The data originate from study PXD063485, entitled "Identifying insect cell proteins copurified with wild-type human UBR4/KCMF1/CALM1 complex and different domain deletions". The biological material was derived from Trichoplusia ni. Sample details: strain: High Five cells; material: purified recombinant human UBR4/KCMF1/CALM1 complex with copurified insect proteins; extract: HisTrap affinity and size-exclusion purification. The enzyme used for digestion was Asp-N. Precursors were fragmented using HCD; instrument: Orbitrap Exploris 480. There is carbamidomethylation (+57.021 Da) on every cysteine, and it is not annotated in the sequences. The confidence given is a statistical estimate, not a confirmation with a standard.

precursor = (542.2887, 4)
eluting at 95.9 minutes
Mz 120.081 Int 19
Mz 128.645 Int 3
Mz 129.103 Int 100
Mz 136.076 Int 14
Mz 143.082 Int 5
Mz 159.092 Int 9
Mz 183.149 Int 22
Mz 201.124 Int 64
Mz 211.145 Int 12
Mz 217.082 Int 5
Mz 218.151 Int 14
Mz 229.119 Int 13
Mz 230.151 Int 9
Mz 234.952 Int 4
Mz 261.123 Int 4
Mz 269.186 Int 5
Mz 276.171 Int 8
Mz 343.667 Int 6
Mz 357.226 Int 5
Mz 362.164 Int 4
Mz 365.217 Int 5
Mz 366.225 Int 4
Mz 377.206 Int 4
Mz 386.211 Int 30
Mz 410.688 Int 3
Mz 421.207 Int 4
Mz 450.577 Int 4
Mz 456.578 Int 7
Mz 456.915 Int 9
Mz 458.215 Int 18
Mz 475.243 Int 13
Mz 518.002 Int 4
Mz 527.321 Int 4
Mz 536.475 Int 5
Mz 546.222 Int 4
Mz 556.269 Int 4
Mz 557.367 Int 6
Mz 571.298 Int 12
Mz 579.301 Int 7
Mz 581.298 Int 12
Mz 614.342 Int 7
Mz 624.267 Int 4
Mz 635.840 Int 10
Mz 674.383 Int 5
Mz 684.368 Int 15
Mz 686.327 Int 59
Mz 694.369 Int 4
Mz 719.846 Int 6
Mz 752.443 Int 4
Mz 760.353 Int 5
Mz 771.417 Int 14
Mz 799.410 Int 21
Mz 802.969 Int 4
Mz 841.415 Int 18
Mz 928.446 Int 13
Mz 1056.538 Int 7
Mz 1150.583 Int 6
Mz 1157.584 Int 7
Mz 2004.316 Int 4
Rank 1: DLWRDIPLTKSPYSEFKA
Certainty: confident
Modified residues: none
Theoretical neutral mass: 2165.1157 Da
Source protein: Small ribosomal subunit protein uS5 (LOC113507345, A0A7E5WYR8)
Organism: Trichoplusia ni
Precursor neutral mass: 2165.126 Da
Assignments: 218.151 [y2], 365.217 [y3], 581.298 [y5], 841.415 [y7], 421.207 [y7^2], 928.446 [y8], 1056.538 [y9], 1157.584 [y10], 579.301 [y10^2], 635.840 [y11^2], 684.368 [y12^2], 456.578 [y12^3], 229.119 [b2], 571.298 [b4], 686.327 [b5], 343.667 [b5^2], 799.410 [b6], 201.124 [a2], 771.417 [a6], 183.149 [int(IP-CO)], 211.145 [int(IP)], 217.082 [int(SE)], 230.151 [int(TK)], 261.123 [int(PY)], 276.171 [int(FK)], 458.215 [int(WRD)], 527.321 [int(PLTKS)], 624.267 [int(PYSEF)], 120.081 [imm F], 136.076 [imm Y], 159.092 [imm W], 456.915 [y12^3 isotope]